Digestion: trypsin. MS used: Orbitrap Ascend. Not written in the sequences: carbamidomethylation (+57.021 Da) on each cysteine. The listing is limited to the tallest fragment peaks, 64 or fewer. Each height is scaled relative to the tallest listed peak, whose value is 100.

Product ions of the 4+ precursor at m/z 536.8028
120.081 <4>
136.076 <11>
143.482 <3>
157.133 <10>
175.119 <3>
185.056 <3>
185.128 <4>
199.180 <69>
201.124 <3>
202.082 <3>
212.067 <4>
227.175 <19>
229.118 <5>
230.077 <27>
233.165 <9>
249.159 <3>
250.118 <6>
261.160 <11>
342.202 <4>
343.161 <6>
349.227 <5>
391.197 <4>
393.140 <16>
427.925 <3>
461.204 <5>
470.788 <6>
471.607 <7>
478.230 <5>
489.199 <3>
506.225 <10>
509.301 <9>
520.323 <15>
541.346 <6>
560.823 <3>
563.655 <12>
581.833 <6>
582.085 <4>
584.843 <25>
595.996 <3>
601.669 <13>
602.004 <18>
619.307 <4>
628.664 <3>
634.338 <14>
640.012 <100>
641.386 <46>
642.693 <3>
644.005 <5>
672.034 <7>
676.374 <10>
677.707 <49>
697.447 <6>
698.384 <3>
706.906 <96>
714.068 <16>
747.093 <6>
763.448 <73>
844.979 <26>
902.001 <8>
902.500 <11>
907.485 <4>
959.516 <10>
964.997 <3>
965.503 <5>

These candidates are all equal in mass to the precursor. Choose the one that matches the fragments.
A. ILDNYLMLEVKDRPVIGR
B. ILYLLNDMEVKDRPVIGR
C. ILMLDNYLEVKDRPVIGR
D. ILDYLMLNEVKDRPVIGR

Which one? A, ILDNYLMLEVKDRPVIGR. Matched b and y ions by option: 23 for A, 11 for B, 13 for C and 14 for D.

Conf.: 0.99
Annotated peaks:
immonium Y: 136.076
y1: 175.119
a2: 199.180
internal-LD-CO: 201.124
internal-DN-CO: 202.082
b2: 227.175
internal-LD: 229.118
internal-DN: 230.077
b3: 342.202
internal-LDN: 343.161
y6^2: 349.227
internal-NYL: 391.197
internal-DNY: 393.140
y11^3: 427.925
y8^2: 470.788
y12^3: 471.607
internal-LDNY: 506.225
y13^3: 509.301
y9^2: 520.323
y5: 541.346
y14^3: 563.655
y10^2: 584.843
y15^3: 601.669
y15^3+i: 602.004
b5: 619.307
y16^3: 640.012
y11^2: 641.386
y17^3: 677.707
y6: 697.447
y12^2: 706.906
y13^2: 763.448
y14^2: 844.979
y15^2: 902.001
y15^2+i: 902.500
y16^2: 959.516